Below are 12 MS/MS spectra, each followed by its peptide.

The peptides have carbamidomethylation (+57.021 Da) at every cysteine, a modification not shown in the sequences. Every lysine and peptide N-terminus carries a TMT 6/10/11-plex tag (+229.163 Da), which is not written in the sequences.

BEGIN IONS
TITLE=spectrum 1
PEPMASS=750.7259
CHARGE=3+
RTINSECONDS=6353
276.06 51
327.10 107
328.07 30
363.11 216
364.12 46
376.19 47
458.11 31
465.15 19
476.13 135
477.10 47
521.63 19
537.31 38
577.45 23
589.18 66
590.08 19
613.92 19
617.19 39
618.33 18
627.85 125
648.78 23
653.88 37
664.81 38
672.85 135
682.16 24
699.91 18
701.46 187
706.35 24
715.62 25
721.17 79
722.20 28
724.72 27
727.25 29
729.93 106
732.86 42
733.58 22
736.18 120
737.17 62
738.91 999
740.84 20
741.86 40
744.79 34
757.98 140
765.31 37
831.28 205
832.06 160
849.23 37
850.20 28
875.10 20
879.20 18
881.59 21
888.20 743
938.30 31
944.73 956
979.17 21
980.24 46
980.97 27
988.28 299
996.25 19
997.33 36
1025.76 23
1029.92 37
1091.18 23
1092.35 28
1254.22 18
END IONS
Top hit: TFNEPGSEYFIFLLSTR [99%]
Mods: only the fixed ones; Monoisotopic mass: 2249.1571 Da; Intensity explained: 59%; Protein: SWI/SNF-related matrix-associated actin-dependent regulator of chromatin subfamily A member 4 (Smarca4, Q3TKT4); Neutral mass: 2249.156 Da; Order not fixed by the main ion series: T1-E4, P5-Y9, T16-R17
Fragment assignments: 276.06 y2+ | 363.11 y3+ | 364.12 y3+ iso1 | 458.11 y4-H2O+ | 476.13 y4+ | 477.10 y4+ iso1 | 589.18 y5+ | 590.08 y5+ iso1 | 627.85 b9++ | 701.46 b10++ | 721.17 b4+ | 722.20 b4+ iso1 | 736.18 y6+ | 737.17 y6+ iso1 | 757.98 b11++ | 765.31 y13++ | 831.28 b12++ or y7-H2O+ | 849.23 y7+ | 888.20 b13++ | 944.73 b14++ | 988.28 b15++

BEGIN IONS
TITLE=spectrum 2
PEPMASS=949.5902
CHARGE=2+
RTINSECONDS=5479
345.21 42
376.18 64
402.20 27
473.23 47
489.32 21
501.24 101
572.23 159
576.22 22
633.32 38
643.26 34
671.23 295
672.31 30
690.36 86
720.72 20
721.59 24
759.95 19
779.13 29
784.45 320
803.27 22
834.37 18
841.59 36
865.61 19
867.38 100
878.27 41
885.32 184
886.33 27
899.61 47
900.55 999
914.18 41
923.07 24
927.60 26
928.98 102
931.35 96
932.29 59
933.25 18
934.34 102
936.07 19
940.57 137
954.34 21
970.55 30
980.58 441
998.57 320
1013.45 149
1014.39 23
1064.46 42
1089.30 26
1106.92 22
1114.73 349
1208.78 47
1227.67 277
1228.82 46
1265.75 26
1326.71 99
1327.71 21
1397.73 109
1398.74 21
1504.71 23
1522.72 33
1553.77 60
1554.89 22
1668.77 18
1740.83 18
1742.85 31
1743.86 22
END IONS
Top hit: DGVAVITLPLGGSIK [99%]
Mods: only the fixed ones; Monoisotopic mass: 1897.1654 Da; Intensity explained: 83%; Protein: DmX-like protein 2 (Dmxl2, Q8BPN8); Neutral mass: 1897.166 Da; Order not fixed by the main ion series: none
Fragment assignments: 345.21 b1+ | 376.18 y1+ | 402.20 b2+ | 473.23 a3+ | 489.32 y2+ | 501.24 b3+ | 572.23 b4+ | 576.22 y3+ | 633.32 y4+ | 643.26 a5+ | 671.23 b5+ | 690.36 y5+ | 784.45 b6+ | 803.27 y6+ | 867.38 b7-H2O+ | 885.32 b7+ | 886.33 b7+ iso1 | 900.55 y7+ | 940.57 precursor-H2O++ | 970.55 a8+ | 980.58 b8-H2O+ | 998.57 b8+ | 1013.45 y8+ | 1014.39 y8+ iso1 | 1114.73 y9+ | 1208.78 b10+ | 1227.67 y10+ | 1228.82 y10+ iso1 | 1265.75 b11+ | 1326.71 y11+ | 1327.71 y11+ iso1 | 1397.73 y12+ | 1398.74 y12+ iso1 | 1504.71 b14-H2O+ | 1522.72 b14+ | 1553.77 y14+ | 1554.89 y14+ iso1

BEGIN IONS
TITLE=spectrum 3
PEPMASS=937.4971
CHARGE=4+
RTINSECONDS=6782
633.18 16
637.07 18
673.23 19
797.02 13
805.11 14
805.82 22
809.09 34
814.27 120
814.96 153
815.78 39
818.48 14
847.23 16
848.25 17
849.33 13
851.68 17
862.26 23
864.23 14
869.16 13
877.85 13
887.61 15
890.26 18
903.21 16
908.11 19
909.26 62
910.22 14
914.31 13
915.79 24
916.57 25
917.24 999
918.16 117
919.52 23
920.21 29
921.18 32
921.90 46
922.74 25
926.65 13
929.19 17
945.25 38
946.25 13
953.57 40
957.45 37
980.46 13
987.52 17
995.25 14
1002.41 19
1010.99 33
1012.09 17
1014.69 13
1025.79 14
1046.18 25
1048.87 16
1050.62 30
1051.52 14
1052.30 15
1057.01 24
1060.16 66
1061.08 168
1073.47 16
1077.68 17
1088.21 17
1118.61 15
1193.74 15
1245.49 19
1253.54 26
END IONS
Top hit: SNTTSPQPQTDTFSLADVPSVTPVLSPLSSSK [90%]
Mods: only the fixed ones; Monoisotopic mass: 3745.9668 Da; Intensity explained: 11%; Protein: Muscular LMNA-interacting protein (Mlip, Q5FW52); Neutral mass: 3745.959 Da; Order not fixed by the main ion series: S1-F13, S14-A16, P19-K32
Fragment assignments: 814.96 y14++ | 916.57 y7-H2O+ | 953.57 b16++ | 1010.99 b17++ | 1057.01 y19++ | 1253.54 b10-H2O+

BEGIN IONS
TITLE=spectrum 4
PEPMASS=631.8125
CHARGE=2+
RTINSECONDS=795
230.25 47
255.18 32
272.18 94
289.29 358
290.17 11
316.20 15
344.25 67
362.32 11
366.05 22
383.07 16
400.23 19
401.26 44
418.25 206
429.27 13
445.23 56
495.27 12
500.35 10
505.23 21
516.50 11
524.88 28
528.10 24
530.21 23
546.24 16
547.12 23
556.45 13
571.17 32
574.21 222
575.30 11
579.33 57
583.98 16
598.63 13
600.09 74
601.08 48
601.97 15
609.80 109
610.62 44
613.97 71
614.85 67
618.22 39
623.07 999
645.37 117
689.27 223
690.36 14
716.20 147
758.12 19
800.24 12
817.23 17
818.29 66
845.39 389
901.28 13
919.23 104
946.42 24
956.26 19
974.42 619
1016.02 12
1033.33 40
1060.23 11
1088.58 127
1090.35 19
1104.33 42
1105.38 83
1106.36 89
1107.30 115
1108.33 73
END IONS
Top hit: NTEAAEENR [99%]
Mods: only the fixed ones; Monoisotopic mass: 1261.6101 Da; Intensity explained: 73%; Protein: Protein diaphanous homolog 2 (Diaph2, O70566); Neutral mass: 1261.610 Da; Order not fixed by the main ion series: none
Fragment assignments: 272.18 y2-NH3+ | 289.29 y2+ | 344.25 b1+ | 418.25 y3+ | 445.23 b2+ | 530.21 y4-NH3+ | 547.12 y4+ | 574.21 b3+ | 575.30 b3+ iso1 | 618.22 y5+ | 623.07 precursor-H2O++ | 645.37 b4+ | 689.27 y6+ | 690.36 y6+ iso1 | 716.20 b5+ | 818.29 y7+ | 845.39 b6+ | 919.23 y8+ | 946.42 a7+ | 974.42 b7+ | 1088.58 b8+

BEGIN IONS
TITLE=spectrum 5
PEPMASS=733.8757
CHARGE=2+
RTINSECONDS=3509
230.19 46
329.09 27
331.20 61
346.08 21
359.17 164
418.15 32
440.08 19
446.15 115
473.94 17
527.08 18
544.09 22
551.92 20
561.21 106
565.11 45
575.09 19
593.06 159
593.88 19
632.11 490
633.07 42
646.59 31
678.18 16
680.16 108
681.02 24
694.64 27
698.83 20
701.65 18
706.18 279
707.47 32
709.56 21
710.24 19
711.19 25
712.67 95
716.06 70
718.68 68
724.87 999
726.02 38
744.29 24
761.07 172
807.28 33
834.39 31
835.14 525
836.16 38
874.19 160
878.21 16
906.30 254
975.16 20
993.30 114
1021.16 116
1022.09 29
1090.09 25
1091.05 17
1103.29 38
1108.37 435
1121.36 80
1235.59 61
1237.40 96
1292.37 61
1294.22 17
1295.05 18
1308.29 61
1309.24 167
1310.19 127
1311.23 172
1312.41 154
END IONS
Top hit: ESFLEASQNGR [99%]
Mods: only the fixed ones; Monoisotopic mass: 1465.7364 Da; Intensity explained: 74%; Protein: Squalene monooxygenase (Sqle, P52019); Neutral mass: 1465.737 Da; Order not fixed by the main ion series: none
Fragment assignments: 329.09 y3-NH3+ | 331.20 a1+ | 346.08 y3+ | 359.17 b1+ | 418.15 a2+ | 446.15 b2+ | 544.09 y5-NH3+ | 561.21 y5+ | 565.11 a3+ | 575.09 b3-H2O+ | 593.06 b3+ | 593.88 b3+ iso1 | 632.11 y6+ | 633.07 y6+ iso1 | 706.18 b4+ | 724.87 precursor-H2O++ | 761.07 y7+ | 807.28 a5+ | 835.14 b5+ | 836.16 b5+ iso1 | 874.19 y8+ | 906.30 b6+ | 975.16 b7-H2O+ | 993.30 b7+ | 1021.16 y9+ | 1022.09 y9+ iso1 | 1103.29 b8-H2O+ | 1108.37 y10+ | 1121.36 b8+ | 1235.59 b9+ | 1292.37 b10+

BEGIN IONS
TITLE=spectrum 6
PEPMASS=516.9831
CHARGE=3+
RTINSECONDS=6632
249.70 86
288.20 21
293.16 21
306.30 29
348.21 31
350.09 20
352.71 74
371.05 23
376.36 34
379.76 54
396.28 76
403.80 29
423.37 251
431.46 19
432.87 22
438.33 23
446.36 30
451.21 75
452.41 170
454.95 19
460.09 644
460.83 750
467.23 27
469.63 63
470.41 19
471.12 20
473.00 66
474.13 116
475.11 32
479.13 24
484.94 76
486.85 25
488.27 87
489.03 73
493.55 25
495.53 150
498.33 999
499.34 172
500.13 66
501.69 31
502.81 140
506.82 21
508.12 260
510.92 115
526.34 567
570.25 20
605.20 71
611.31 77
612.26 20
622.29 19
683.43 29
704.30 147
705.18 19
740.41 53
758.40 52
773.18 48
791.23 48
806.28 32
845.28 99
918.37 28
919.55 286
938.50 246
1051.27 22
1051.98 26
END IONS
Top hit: FDLVSFIPLLR [99%]
Mods: only the fixed ones; Monoisotopic mass: 1547.9278 Da; Intensity explained: 59%; Protein: Protein VAC14 homolog (Vac14, Q80WQ2); Neutral mass: 1547.927 Da; Order not fixed by the main ion series: F1-L3, P8-L9, L10-R11
Fragment assignments: 249.70 y4++ | 288.20 y2+ | 306.30 y5++ | 379.76 y6++ | 396.28 b5++ | 423.37 y7++ | 460.83 b6-H2O++ | 469.63 b6++ | 473.00 y8++ | 474.13 b2-H2O+ | 475.11 b2-H2O+ iso1 | 498.33 y4+ | 499.34 y4+ iso1 | 510.92 precursor-H2O+++ | 526.34 b7++ | 605.20 b3+ | 611.31 y5+ | 612.26 y5+ iso1 | 704.30 b4+ | 705.18 b4+ iso1 | 758.40 y6+ | 791.23 b5+ | 845.28 y7+ | 938.50 b6+

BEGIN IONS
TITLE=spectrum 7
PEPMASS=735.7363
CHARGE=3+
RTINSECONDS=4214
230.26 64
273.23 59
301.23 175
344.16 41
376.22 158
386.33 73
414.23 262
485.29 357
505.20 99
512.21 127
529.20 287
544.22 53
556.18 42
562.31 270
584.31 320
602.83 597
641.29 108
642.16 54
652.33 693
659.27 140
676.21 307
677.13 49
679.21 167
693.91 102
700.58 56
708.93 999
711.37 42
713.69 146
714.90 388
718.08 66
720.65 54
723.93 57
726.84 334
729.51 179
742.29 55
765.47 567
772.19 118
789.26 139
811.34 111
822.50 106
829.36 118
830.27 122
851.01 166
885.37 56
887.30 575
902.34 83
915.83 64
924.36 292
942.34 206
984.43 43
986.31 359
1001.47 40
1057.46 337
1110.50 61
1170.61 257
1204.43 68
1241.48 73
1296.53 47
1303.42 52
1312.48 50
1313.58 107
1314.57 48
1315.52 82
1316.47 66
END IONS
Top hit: SGTNCLENVVILNGEK [90%]
Mods: only the fixed ones; Monoisotopic mass: 2204.1877 Da; Intensity explained: 40%; Protein: Brefeldin A-inhibited guanine nucleotide-exchange protein 1 (Arfgef1, G3X9K3); Neutral mass: 2204.187 Da; Order not fixed by the main ion series: S1-V9
Fragment assignments: 376.22 y1+ | 505.20 y2+ | 562.31 y3+ | 602.83 b9++ | 652.33 b10++ | 659.27 y4-NH3+ | 676.21 y4+ | 677.13 y4+ iso1 | 708.93 b11++ | 765.47 b12++ | 789.26 y5+ | 822.50 b13++ | 851.01 b14++ | 902.34 y6+ | 1001.47 y7+ | 1204.43 b9+ | 1303.42 b10+

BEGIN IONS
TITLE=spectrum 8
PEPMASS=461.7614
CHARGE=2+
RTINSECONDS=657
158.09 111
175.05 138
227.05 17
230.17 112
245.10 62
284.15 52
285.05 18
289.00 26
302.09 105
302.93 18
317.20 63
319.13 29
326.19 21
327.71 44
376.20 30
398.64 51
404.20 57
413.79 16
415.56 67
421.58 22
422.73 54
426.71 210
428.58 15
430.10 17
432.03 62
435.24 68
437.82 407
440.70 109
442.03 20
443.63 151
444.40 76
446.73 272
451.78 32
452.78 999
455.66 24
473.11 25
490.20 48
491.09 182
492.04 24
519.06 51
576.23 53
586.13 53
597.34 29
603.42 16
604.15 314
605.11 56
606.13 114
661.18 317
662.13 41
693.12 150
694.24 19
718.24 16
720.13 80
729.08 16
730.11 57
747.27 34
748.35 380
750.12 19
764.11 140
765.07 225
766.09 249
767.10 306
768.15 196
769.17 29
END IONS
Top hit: SSSLGSR [95%]
Mods: only the fixed ones; Monoisotopic mass: 921.5082 Da; Intensity explained: 43%; Protein: Serine/threonine-protein kinase MRCK beta (Cdc42bpb, Q7TT50); Neutral mass: 921.508 Da; Order not fixed by the main ion series: none
Fragment assignments: 175.05 y1+ | 289.00 a1+ | 319.13 y3+ | 376.20 a2+ | 404.20 b2+ | 432.03 y4+ | 452.78 precursor-H2O++ | 473.11 b3-H2O+ | 491.09 b3+ | 492.04 b3+ iso1 | 519.06 y5+ | 576.23 a4+ | 586.13 b4-H2O+ | 604.15 b4+ | 605.11 b4+ iso1 | 606.13 y6+ | 661.18 b5+ | 662.13 b5+ iso1 | 748.35 b6+

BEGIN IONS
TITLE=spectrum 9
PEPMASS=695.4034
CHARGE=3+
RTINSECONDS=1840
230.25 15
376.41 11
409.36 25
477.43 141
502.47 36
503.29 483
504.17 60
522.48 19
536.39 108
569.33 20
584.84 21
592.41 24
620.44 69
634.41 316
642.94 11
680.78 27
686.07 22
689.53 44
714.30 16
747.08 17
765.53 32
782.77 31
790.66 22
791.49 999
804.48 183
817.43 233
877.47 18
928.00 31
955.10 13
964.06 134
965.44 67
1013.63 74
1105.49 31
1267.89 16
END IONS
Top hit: TGDPNKPVPQDTK [99%]
Mods: only the fixed ones; Monoisotopic mass: 2083.1882 Da; Intensity explained: 81%; Neutral mass: 2083.188 Da; Order not fixed by the main ion series: T1-D3, P4-N5, P9-Q10
Fragment assignments: 376.41 y1+ | 409.36 y5++ | 477.43 y2+ | 503.29 b3+ | 504.17 b3+ iso1 | 536.39 b6++ | 584.84 b7++ | 592.41 y3+ | 634.41 b8++ | 686.07 y8++ | 689.53 precursor-H2O+++ | 791.49 y10++ | 804.48 b11++ | 817.43 y5+ | 1013.63 y7+

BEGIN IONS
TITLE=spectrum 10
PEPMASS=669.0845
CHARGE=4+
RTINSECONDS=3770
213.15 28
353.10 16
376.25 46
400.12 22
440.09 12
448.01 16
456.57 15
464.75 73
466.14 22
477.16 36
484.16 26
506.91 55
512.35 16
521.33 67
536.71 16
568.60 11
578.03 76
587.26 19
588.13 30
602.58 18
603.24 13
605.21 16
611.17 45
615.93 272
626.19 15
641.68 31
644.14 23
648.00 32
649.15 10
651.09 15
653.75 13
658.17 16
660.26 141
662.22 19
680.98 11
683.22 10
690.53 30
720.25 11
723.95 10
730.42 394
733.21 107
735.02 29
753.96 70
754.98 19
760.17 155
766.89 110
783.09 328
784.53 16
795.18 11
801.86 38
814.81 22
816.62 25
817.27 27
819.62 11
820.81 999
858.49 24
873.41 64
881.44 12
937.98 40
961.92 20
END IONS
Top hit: YPGDHELLWEVEGVGHWHQR [99%]
Mods: only the fixed ones; Monoisotopic mass: 2672.3087 Da; Intensity explained: 38%; Protein: Soluble lamin-associated protein of 75 kDa (Fam169a, Q5XG69); Neutral mass: 2672.309 Da; Order not fixed by the main ion series: Y1-H5, W9-V14, G15-R20
Fragment assignments: 464.75 b6++ | 521.33 b7++ | 578.03 b8++ | 760.17 y12++ | 820.81 y6+ | 873.41 y14++ | 937.98 y15++

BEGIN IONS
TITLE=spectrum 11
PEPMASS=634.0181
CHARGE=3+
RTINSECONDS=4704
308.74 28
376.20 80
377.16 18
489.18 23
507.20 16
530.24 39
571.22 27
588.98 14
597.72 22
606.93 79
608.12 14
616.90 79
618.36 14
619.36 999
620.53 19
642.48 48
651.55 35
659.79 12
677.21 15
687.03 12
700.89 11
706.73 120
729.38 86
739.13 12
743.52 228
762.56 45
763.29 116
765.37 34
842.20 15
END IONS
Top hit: IACYQEFAAQLK [90%]
Mods: only the fixed ones; Monoisotopic mass: 1899.0330 Da; Intensity explained: 23%; Protein: Phosphatidylinositol 3,4,5-trisphosphate-dependent Rac exchanger 1 protein (Prex1, Q69ZK0); Neutral mass: 1899.032 Da; Order not fixed by the main ion series: I1-F7
Fragment assignments: 376.20 y1+ | 377.16 y1+ iso1 | 571.22 b7++ | 597.72 b8-H2O++ | 606.93 b8++ | 642.48 b9++ | 706.73 b10++ | 763.29 b11++

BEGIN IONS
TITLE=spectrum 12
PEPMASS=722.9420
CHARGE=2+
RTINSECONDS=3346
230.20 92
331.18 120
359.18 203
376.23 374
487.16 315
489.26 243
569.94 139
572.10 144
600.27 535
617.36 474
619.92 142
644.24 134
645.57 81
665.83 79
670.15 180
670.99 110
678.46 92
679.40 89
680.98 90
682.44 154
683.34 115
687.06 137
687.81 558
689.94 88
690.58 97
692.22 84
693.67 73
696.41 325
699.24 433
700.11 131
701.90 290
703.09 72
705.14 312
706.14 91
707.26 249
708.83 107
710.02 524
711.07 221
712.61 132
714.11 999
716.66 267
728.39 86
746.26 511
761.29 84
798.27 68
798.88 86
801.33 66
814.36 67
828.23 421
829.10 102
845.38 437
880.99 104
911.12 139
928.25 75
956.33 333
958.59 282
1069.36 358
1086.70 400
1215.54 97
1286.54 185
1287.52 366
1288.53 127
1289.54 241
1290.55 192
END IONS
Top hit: EQLVEQLK [99%]
Mods: only the fixed ones; Monoisotopic mass: 1443.8703 Da; Intensity explained: 51%; Protein: RUN domain-containing protein 1 (Rundc1, Q0VDN7); Neutral mass: 1443.869 Da; Order not fixed by the main ion series: none
Fragment assignments: 331.18 a1+ | 359.18 b1+ | 376.23 y1+ | 487.16 b2+ | 489.26 y2+ | 572.10 a3+ | 600.27 b3+ | 617.36 y3+ | 682.44 b4-NH3+ | 699.24 b4+ | 700.11 b4+ iso1 | 714.11 precursor-H2O++ | 728.39 y4-H2O+ | 746.26 y4+ | 828.23 b5+ | 829.10 b5+ iso1 | 845.38 y5+ | 928.25 a6+ | 956.33 b6+ | 958.59 y6+ | 1069.36 b7+ | 1086.70 y7+

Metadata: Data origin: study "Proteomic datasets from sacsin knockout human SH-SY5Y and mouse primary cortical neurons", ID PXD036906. Sample species: Mus musculus. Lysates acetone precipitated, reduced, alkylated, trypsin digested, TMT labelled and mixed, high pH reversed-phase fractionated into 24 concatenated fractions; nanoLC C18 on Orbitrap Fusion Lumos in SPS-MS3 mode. The digest was prepared with trypsin. Fragmentation by CID. Expect fragment mass errors of up to 0.5 m/z.